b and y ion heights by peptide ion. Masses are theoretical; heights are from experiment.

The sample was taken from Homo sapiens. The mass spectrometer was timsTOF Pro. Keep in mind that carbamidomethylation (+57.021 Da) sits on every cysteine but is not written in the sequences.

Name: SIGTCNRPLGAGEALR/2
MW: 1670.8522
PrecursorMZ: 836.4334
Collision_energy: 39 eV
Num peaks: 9
359.240 96 y3
545.304 27 y5
616.341 38 y6
673.363 56 y7
786.447 15 y8
789.367 100 b7
883.500 63 y9
999.504 55 b9
1313.627 49 b13

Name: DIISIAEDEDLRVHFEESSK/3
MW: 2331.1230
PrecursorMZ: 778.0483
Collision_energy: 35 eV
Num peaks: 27
229.118 45 b2
234.145 33 y2
321.177 17 y3
342.202 57 b3
429.234 84 b4
450.219 22 y4
542.318 37 b5
559.783 19 y9^2+
579.262 13 y5
613.356 25 b6
616.325 69 y10^2+
673.839 5 y11^2+
726.330 16 y6
738.360 27 y12^2+
795.873 32 y13^2+
860.395 49 y14^2+
863.389 24 y7
877.441 31 b15^2+
895.913 76 y15^2+
952.455 60 y16^2+
962.458 10 y8
995.971 100 y17^2+
1052.513 87 y18^2+
1118.559 15 y9
1231.643 21 y10
1346.670 7 y11
1475.713 15 y12

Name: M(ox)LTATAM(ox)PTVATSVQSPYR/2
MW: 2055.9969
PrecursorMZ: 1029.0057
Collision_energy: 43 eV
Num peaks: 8
261.127 29 b2
433.212 31 b4
522.267 100 y4
749.394 10 y6
836.426 31 y7
1049.501 56 b10
1120.538 33 b11
1305.680 14 y12

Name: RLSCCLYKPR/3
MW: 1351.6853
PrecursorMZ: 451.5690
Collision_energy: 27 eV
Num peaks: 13
272.172 40 y2
357.224 13 b3
400.267 47 y3
418.726 20 y6^2+
517.255 45 b4
542.257 16 y8^2+
563.330 100 y4
598.799 5 y9^2+
676.414 22 y5
677.286 41 b5
790.370 12 b6
836.445 9 y6
1083.507 5 y8

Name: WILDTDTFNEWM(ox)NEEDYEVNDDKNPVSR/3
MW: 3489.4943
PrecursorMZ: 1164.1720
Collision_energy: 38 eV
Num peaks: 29
262.151 58 y2
300.171 47 b2
350.709 71 y6^2+
413.255 51 b3
458.272 21 y4
522.757 93 y9^2+
528.282 100 b4
572.291 66 y10^2+
572.315 22 y5
629.329 34 b5
636.813 86 y11^2+
700.410 45 y6
718.344 25 y12^2+
744.356 66 b6
845.404 46 b7
992.472 39 b8
1035.439 21 y17^2+
1128.479 29 y18^2+
1193.000 40 y19^2+
1235.558 68 b10
1250.022 46 y20^2+
1323.556 56 y21^2+
1374.080 55 y22^2+
1431.593 63 y23^2+
1482.117 44 y24^2+
1517.122 40 b24^2+
1539.631 42 y25^2+
1596.173 40 y26^2+
1652.715 41 y27^2+

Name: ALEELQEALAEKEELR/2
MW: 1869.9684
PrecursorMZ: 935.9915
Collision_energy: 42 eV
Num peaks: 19
288.203 96 y2
314.171 47 b3
417.246 96 y3
443.214 100 b4
546.288 48 y4
556.298 94 b5
674.383 66 y5
684.356 32 b6
803.426 52 y6
813.399 48 b7
874.463 55 y7
884.436 70 b8
987.547 81 y8
997.520 32 b9
1058.584 56 y9
1068.557 47 b10
1187.627 49 y10
1315.685 58 y11
1454.737 13 b13

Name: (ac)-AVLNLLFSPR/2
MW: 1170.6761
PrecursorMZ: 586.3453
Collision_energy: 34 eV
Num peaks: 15
213.123 46 b2
272.172 37 y2
326.207 26 b3
359.204 61 y3
440.250 32 b4
506.272 98 y4
553.334 33 b5
619.356 100 y5
666.419 23 b6
732.440 89 y6
813.487 19 b7
846.483 54 y7
959.567 38 y8
997.572 18 b9
1058.636 6 y9

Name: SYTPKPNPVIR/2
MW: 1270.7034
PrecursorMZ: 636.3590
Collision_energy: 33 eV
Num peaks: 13
251.103 12 b2
352.150 16 b3
449.203 5 b4
484.324 6 y4
598.367 3 y5
674.351 6 b6
695.420 100 y6
788.394 4 b7
823.515 13 y7
920.568 34 y8
984.515 4 b9
1021.615 13 y9
1097.599 3 b10